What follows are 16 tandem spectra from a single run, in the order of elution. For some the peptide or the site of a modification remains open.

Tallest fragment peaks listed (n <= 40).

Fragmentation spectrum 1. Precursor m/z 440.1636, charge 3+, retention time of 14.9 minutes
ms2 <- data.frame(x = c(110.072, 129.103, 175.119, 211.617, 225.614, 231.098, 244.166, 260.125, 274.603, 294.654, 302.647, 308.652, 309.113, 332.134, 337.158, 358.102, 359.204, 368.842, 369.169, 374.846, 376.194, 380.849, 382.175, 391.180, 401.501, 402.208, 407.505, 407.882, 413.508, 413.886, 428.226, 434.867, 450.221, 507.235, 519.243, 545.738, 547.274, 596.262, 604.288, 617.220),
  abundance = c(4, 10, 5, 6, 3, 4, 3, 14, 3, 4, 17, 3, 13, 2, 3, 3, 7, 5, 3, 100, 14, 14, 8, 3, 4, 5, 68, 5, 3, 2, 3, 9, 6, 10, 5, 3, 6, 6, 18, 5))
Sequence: SRS(ph)HS(ph)PMSNR - tentative; or S(ph)RSHS(ph)PMSNR - tentative
Peaks accounted for under the best match:
| m/z | ion |
|---|---|
| 175.119 | y1 |
| 376.194 | y3 |
| 507.235 | y4 |
| 604.288 | y5 |
| 302.647 | y5(2+) |
| 274.603 | b4(2+) |
| 358.102 | b5(2+) |
| 337.158 | y6-H3PO4(2+) |
| 450.221 | b4-H3PO4 |
| 225.614 | b4-H3PO4(2+) |
| 617.220 | b5-H3PO4 |
| 309.113 | b5-H3PO4(2+) |
| 407.505 | prec-H3PO4(3+) |
| 110.072 | imm. H |

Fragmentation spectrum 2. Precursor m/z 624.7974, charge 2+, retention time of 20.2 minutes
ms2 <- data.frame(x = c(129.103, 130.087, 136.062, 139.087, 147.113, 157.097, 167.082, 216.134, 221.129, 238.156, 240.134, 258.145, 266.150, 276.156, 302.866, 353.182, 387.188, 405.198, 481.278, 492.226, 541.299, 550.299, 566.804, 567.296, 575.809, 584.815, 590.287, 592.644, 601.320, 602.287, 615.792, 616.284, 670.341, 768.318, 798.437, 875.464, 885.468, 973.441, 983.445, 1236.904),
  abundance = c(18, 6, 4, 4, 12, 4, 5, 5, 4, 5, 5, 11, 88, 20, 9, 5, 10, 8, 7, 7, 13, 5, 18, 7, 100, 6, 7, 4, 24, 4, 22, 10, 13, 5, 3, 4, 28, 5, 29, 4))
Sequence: KFVS(ph)KSSEEK - fair; or KFVSKS(ph)SEEK - speculative; or KFVSKSS(ph)EEK - speculative
Peaks accounted for under the best match:
| m/z | ion |
|---|---|
| 147.113 | y1 |
| 276.156 | y2 |
| 405.198 | y3 |
| 492.226 | y4 |
| 973.441 | b8 |
| 129.103 | y1-H2O |
| 130.087 | y1-NH3 |
| 258.145 | y2-H2O |
| 387.188 | y3-H2O |
| 875.464 | b8-H3PO4 |
| 575.809 | prec-H3PO4(2+) |
| 615.792 | prec-H2O(2+) |
| 616.284 | prec-NH3(2+) |
| 216.134 | internal KS |

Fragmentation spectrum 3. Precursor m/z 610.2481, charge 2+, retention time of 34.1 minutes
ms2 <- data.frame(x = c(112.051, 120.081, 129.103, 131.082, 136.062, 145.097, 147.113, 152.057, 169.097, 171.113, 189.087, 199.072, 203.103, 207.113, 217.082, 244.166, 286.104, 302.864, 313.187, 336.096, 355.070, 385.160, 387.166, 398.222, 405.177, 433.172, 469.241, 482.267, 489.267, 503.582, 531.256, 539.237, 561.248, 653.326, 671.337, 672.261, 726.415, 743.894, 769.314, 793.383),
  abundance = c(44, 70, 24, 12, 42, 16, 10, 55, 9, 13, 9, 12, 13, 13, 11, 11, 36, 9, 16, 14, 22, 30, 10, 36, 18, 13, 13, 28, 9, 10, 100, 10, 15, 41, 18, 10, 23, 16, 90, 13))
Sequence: ESSFPSKSS(ph)PS - fair; or ESSFPSKS(ph)SPS - speculative; or ESSFPSKSSPS(ph) - speculative
Peaks accounted for under the best match:
| m/z | ion |
|---|---|
| 203.103 | y2 |
| 672.261 | y6 |
| 769.314 | y7 |
| 385.160 | y7(2+) |
| 217.082 | b2 |
| 671.337 | y7-H3PO4 |
| 199.072 | b2-H2O |
| 286.104 | b3-H2O |
| 433.172 | b4-H2O |
| 189.087 | a2 |
| 313.187 | internal PSK |
| 120.081 | imm. F |

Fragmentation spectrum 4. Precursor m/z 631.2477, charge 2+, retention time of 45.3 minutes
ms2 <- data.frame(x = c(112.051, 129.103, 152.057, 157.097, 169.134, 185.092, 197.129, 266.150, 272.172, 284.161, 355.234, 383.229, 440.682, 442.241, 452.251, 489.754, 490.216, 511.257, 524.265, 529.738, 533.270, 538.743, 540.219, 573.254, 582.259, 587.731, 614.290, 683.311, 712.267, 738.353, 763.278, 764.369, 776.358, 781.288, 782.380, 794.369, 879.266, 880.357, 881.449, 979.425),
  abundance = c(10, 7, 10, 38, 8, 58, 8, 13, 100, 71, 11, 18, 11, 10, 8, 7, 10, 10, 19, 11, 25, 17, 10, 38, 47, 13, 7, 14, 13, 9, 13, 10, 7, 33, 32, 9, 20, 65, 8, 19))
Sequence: SPVVS(ph)GDTS(ph)PR - good
Bonds covered: 7 of 10
Peaks accounted for:
| m/z | ion |
|---|---|
| 272.172 | y2 |
| 540.219 | y4 |
| 712.267 | y6 |
| 879.266 | y7 |
| 587.731 | y10(2+) |
| 185.092 | b2 |
| 284.161 | b3 |
| 383.229 | b4 |
| 442.241 | y4-H3PO4 |
| 614.290 | y6-H3PO4 |
| 781.288 | y7-H3PO4 |
| 880.357 | y8-H3PO4 |
| 440.682 | y8-H3PO4(2+) |
| 979.425 | y9-H3PO4 |
| 490.216 | y9-H3PO4(2+) |
| 538.743 | y10-H3PO4(2+) |
| 266.150 | b3-H2O |
| 452.251 | b5-H3PO4 |
| 157.097 | a2 |
| 355.234 | a4 |
| 582.259 | prec-H3PO4(2+) |
| 169.134 | internal PV-CO |
| 197.129 | internal PV |

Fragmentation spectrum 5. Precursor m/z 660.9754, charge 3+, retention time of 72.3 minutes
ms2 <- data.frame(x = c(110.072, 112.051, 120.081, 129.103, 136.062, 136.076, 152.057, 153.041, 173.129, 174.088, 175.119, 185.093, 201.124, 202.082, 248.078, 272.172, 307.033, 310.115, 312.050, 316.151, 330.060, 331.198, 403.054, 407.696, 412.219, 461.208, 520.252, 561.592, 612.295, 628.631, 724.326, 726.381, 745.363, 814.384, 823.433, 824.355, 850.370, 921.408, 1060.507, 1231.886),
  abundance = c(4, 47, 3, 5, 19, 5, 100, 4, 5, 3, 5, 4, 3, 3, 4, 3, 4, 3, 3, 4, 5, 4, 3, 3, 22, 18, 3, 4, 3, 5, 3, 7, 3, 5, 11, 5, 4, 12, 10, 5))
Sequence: IPHGDPQSLDPPEVS(ph)NAK - tentative
Peaks accounted for:
| m/z | ion |
|---|---|
| 824.355 | y7 |
| 921.408 | y8 |
| 461.208 | y8(2+) |
| 520.252 | b5 |
| 745.363 | b7 |
| 1060.507 | b10 |
| 129.103 | y1-H2O |
| 201.124 | y2-NH3 |
| 726.381 | y7-H3PO4 |
| 823.433 | y8-H3PO4 |
| 412.219 | y8-H3PO4(2+) |
| 814.384 | b8-H2O |
| 407.696 | b8-H2O(2+) |
| 310.115 | internal HGD |
| 316.151 | internal SLD |
| 110.072 | imm. H |

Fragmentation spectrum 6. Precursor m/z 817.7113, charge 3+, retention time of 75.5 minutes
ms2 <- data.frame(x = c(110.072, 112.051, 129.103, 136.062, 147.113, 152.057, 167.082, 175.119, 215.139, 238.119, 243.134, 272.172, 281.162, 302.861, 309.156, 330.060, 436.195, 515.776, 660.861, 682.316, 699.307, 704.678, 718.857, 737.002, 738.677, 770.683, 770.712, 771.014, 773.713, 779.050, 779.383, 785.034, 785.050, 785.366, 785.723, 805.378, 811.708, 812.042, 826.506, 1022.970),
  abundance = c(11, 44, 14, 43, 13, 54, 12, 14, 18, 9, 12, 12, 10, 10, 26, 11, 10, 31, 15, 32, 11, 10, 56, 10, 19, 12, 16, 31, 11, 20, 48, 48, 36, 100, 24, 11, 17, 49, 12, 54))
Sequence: EILSHLQGDC(cam)TS(ph)PGRNPSQFK - tentative; or EILS(ph)HLQGDC(cam)TSPGRNPSQFK - speculative; or EILSHLQGDC(cam)T(ph)SPGRNPSQFK - speculative
Peaks accounted for under the best match:
| m/z | ion |
|---|---|
| 147.113 | y1 |
| 515.776 | y9(2+) |
| 699.307 | y18(3+) |
| 737.002 | y19(3+) |
| 243.134 | b2 |
| 129.103 | y1-H2O |
| 215.139 | a2 |
| 785.050 | prec-H3PO4(3+) |
| 811.708 | prec-H2O(3+) |
| 812.042 | prec-NH3(3+) |
| 110.072 | imm. H |

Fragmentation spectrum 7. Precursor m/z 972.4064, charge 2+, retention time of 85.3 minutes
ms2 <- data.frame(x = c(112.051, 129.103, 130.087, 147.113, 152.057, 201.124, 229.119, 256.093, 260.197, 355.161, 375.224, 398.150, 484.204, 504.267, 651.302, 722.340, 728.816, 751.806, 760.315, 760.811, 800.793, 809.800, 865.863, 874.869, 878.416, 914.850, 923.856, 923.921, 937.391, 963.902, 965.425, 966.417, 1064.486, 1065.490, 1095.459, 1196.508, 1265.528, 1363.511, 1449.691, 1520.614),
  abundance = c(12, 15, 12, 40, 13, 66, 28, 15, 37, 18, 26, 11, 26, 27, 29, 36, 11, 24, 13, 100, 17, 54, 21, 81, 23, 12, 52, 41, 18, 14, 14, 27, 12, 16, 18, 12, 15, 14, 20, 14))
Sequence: APC(cam)S(ph)PTSVSDVDSDALSR - speculative; or APC(cam)SPTS(ph)VSDVDSDALSR - speculative
Peaks accounted for under the best match:
| m/z | ion |
|---|---|
| 1064.486 | y10 |
| 398.150 | b4-H3PO4 |
| 963.902 | prec-NH3(2+) |
| 1065.490 | y10 13C |

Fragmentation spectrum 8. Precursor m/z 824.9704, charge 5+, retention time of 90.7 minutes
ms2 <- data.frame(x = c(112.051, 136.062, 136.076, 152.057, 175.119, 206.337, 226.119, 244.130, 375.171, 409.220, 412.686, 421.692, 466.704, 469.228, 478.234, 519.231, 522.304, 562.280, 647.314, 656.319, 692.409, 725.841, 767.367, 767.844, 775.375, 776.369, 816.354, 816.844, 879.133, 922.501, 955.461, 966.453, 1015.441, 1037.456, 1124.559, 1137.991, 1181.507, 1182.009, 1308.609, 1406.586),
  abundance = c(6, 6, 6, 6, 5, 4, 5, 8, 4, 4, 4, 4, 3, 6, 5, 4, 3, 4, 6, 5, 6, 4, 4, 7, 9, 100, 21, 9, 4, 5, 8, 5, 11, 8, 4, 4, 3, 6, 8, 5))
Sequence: SRGEHSSTLPASTPSYTSGTSPTSLSSLEEDSDSS(ph)PSRR - speculative; or SRGEHSSTLPASTPSYTSGTSPTSLSSLEEDSDS(ph)SPSRR - speculative; or SRGEHSSTLPASTPSYTSGTSPTSLSSLEEDSDSSPS(ph)RR - speculative; or SRGEHSSTLPASTPSYTSGTSPTSLS(ph)SLEEDSDSSPSRR - speculative
Peaks accounted for under the best match:
| m/z | ion |
|---|---|
| 175.119 | y1 |
| 1015.441 | y18(2+) |
| 1137.991 | y21(2+) |
| 1181.507 | y22(2+) |
| 421.692 | b8(2+) |
| 955.461 | b9 |
| 478.234 | b9(2+) |
| 562.280 | b11(2+) |
| 656.319 | b13(2+) |
| 966.453 | y18-H3PO4(2+) |
| 412.686 | b8-H2O(2+) |
| 469.228 | b9-H2O(2+) |
| 647.314 | b13-H2O(2+) |
| 136.076 | imm. Y |
| 1182.009 | y22(2+) 13C |

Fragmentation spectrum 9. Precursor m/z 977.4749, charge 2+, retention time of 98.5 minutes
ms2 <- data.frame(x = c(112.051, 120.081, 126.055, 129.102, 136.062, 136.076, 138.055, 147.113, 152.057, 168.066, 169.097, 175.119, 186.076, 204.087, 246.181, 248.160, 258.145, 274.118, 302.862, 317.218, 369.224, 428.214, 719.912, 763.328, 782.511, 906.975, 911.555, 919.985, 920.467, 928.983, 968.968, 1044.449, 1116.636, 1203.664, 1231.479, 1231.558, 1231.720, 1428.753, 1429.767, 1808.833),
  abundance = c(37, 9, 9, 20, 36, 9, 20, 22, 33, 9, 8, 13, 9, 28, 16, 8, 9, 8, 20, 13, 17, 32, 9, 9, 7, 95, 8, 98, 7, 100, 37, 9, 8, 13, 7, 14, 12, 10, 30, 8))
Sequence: KETS(ph)PESSLIQDEIAVK - fair; or KET(ph)SPESSLIQDEIAVK - speculative
Peaks accounted for under the best match:
| m/z | ion |
|---|---|
| 147.113 | y1 |
| 246.181 | y2 |
| 317.218 | y3 |
| 1428.753 | y13 |
| 258.145 | b2 |
| 129.102 | y1-H2O |
| 1808.833 | y16-NH3 |
| 428.214 | b4-H3PO4 |
| 968.968 | prec-NH3(2+) |

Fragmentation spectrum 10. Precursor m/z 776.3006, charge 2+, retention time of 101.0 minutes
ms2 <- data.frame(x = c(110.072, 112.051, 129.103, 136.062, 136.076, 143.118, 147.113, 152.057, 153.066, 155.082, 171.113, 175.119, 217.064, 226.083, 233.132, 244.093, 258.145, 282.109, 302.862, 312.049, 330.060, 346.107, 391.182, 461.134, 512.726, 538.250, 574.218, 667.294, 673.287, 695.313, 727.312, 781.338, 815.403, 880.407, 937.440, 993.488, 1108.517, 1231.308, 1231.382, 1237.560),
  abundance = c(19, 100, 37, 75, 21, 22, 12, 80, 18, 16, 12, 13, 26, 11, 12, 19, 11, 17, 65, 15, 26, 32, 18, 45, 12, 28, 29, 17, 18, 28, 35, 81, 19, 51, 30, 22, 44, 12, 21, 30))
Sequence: S(ph)M(ox)EDLVNEFDEK - firm
Bonds covered: 9 of 11
Peaks accounted for:
| m/z | ion |
|---|---|
| 147.113 | y1 |
| 391.182 | y3 |
| 538.250 | y4 |
| 667.294 | y5 |
| 781.338 | y6 |
| 880.407 | y7 |
| 993.488 | y8 |
| 1108.517 | y9 |
| 1237.560 | y10 |
| 129.103 | y1-H2O |
| 258.145 | y2-H2O |
| 217.064 | b2-H3PO4 |
| 346.107 | b3-H3PO4 |
| 461.134 | b4-H3PO4 |
| 574.218 | b5-H3PO4 |
| 673.287 | b6-H3PO4 |
| 727.312 | prec-H3PO4(2+) |
| 226.083 | internal NE-H2O |
| 244.093 | internal NE |

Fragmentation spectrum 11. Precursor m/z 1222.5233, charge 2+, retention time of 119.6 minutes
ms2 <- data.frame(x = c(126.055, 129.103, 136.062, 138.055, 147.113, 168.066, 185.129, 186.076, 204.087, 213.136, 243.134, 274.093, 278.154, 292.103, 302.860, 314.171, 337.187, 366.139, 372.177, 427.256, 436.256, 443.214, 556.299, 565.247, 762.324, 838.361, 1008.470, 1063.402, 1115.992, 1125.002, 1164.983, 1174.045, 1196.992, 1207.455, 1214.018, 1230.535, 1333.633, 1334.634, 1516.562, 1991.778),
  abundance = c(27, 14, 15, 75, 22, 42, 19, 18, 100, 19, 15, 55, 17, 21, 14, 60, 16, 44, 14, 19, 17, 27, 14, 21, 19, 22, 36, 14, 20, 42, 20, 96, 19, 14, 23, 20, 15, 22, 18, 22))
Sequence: APVSVSC(cam)GGES(ph)PLDGIC(cam)LSESDK - tentative; or APVS(ph)VSC(cam)GGESPLDGIC(cam)LSESDK - speculative; or APVSVS(ph)C(cam)GGESPLDGIC(cam)LSESDK - speculative
Peaks accounted for under the best match:
| m/z | ion |
|---|---|
| 147.113 | y1 |
| 565.247 | y5 |
| 838.361 | y7 |
| 1008.470 | y9 |
| 1333.633 | y12 |
| 129.103 | y1-H2O |
| 337.187 | b4-H2O |
| 436.256 | b5-H2O |
| 1214.018 | prec-NH3(2+) |
| 1334.634 | y12 13C |

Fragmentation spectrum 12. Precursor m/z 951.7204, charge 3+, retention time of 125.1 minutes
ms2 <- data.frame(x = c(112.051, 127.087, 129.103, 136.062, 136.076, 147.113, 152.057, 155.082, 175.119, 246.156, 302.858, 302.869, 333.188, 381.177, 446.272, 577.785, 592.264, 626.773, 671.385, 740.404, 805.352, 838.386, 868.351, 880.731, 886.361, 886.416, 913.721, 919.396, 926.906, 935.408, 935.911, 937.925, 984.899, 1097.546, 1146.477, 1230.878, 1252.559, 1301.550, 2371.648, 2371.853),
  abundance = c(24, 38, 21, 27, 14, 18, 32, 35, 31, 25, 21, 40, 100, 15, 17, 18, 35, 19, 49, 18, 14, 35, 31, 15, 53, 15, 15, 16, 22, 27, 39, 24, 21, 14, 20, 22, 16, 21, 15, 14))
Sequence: GPPEGSETMPYIDES(ph)PTM(ox)S(ph)PQLSAR - firm
Bonds covered: 11 of 24
Peaks accounted for:
| m/z | ion |
|---|---|
| 175.119 | y1 |
| 246.156 | y2 |
| 333.188 | y3 |
| 446.272 | y4 |
| 671.385 | y6 |
| 838.386 | y7 |
| 592.264 | y10(2+) |
| 155.082 | b2 |
| 381.177 | b4 |
| 886.361 | b9 |
| 1146.477 | b11 |
| 740.404 | y7-H3PO4 |
| 626.773 | y11-H3PO4(2+) |
| 805.352 | y14-H3PO4(2+) |
| 935.408 | y16-H3PO4(2+) |
| 868.351 | b9-H2O |
| 127.087 | a2 |
| 136.076 | imm. Y |
| 935.911 | y16-H3PO4(2+) 13C |

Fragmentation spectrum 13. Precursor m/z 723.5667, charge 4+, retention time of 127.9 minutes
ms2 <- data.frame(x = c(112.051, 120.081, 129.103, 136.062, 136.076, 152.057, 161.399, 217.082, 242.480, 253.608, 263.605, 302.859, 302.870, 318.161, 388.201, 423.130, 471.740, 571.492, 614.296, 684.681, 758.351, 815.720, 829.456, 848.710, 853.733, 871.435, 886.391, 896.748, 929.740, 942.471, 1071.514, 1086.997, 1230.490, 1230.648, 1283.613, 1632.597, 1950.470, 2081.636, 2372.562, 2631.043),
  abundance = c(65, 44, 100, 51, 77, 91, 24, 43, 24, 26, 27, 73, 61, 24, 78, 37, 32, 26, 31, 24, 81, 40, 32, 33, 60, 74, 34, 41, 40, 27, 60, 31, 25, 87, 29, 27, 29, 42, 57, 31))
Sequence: KMGAPESGLAEYLFDKHTLGDS(ph)DNES - tentative; or KMGAPESGLAEYLFDKHT(ph)LGDSDNES - speculative; or KMGAPESGLAEY(ph)LFDKHTLGDSDNES - speculative
Peaks accounted for under the best match:
| m/z | ion |
|---|---|
| 388.201 | b4 |
| 614.296 | b6 |
| 758.351 | b8 |
| 871.435 | b9 |
| 942.471 | b10 |
| 471.740 | b10(2+) |
| 1071.514 | b11 |
| 886.391 | b24(3+) |
| 217.082 | y2-H2O |
| 120.081 | imm. F |
| 136.076 | imm. Y |

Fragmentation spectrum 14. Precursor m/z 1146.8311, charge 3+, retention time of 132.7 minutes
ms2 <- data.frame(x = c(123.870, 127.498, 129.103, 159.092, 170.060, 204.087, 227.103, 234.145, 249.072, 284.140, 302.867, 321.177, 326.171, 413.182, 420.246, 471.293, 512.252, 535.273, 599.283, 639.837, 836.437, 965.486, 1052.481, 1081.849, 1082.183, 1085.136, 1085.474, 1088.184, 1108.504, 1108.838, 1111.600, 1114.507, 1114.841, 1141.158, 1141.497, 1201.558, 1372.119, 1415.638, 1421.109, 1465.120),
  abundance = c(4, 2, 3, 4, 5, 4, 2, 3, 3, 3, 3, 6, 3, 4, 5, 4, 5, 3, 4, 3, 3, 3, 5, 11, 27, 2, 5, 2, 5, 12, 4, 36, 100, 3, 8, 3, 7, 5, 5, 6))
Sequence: WPEVSPEDTQSLSLSEES(ph)PS(ph)KETSLDVSSK - speculative; or WPEVSPEDTQSLSLS(ph)EES(ph)PSKETSLDVSSK - speculative; or WPEVSPEDTQSLS(ph)LSEES(ph)PSKETSLDVSSK - speculative; or WPEVSPEDTQS(ph)LSLSEES(ph)PSKETSLDVSSK - speculative
Peaks accounted for under the best match:
| m/z | ion |
|---|---|
| 234.145 | y2 |
| 321.177 | y3 |
| 420.246 | y4 |
| 535.273 | y5 |
| 836.437 | y8 |
| 965.486 | y9 |
| 284.140 | b2 |
| 413.182 | b3 |
| 512.252 | b4 |
| 599.283 | b5 |
| 129.103 | y1-H2O |
| 1141.158 | prec-NH3(3+) |
| 159.092 | imm. W |
| 1141.497 | prec-NH3(3+) 13C |

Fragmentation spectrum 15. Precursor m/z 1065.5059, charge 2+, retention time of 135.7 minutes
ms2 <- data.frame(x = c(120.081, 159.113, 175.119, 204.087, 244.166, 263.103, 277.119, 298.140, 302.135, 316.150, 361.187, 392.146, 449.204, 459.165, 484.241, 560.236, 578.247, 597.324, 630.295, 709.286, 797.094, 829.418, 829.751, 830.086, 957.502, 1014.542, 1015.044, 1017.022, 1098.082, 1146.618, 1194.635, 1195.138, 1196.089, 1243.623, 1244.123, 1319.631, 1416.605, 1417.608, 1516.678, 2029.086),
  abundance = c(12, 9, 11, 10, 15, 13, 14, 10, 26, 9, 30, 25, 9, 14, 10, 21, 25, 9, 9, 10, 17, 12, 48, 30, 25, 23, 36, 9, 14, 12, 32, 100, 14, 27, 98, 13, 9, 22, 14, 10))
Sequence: IDSVSLVDYT(ph)PTDQDLLR - fair; or IDSVSLVDY(ph)TPTDQDLLR - speculative
Peaks accounted for under the best match:
| m/z | ion |
|---|---|
| 175.119 | y1 |
| 957.502 | y8 |
| 1416.605 | y11 |
| 316.150 | b3 |
| 298.140 | b3-H2O |
| 484.241 | b5-H2O |
| 597.324 | b6-H2O |

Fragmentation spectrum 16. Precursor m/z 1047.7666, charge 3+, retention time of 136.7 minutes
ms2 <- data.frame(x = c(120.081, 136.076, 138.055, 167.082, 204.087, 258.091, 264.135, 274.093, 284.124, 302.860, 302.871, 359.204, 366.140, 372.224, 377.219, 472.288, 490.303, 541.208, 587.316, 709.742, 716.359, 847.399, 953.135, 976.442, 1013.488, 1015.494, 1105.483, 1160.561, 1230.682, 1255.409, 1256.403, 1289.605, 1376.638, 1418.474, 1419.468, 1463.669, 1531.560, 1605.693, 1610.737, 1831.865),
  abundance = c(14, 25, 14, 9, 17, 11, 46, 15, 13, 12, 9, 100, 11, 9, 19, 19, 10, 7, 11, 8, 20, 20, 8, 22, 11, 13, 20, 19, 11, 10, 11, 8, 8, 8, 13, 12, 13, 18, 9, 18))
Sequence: TDSTHS(ph)SNESEYIFSSEIAEMEDIPSR - speculative; or TDS(ph)THSSNESEYIFSSEIAEMEDIPSR - speculative; or TDSTHSS(ph)NESEYIFSSEIAEMEDIPSR - speculative; or T(ph)DSTHSSNESEYIFSSEIAEMEDIPSR - speculative
Peaks accounted for under the best match:
| m/z | ion |
|---|---|
| 359.204 | y3 |
| 472.288 | y4 |
| 587.316 | y5 |
| 716.359 | y6 |
| 847.399 | y7 |
| 976.442 | y8 |
| 1160.561 | y10 |
| 1289.605 | y11 |
| 1376.638 | y12 |
| 1463.669 | y13 |
| 1610.737 | y14 |
| 1255.409 | b11 |
| 1418.474 | b12 |
| 709.742 | b12(2+) |
| 1531.560 | b13 |
| 120.081 | imm. F |
| 136.076 | imm. Y |
| 1256.403 | b11 13C |
| 1419.468 | b12 13C |

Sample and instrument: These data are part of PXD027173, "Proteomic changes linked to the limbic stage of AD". Biological source: Homo sapiens. The sample: material: brain tissue, entorhinal cortex; clinical group: Alzheimer's disease (Braak stage III-IV); extract: Fe(III)-IMAC phosphopeptide enrichment. Enzyme: trypsin. Spectra were acquired by HCD fragmentation; the instrument was Q Exactive HF.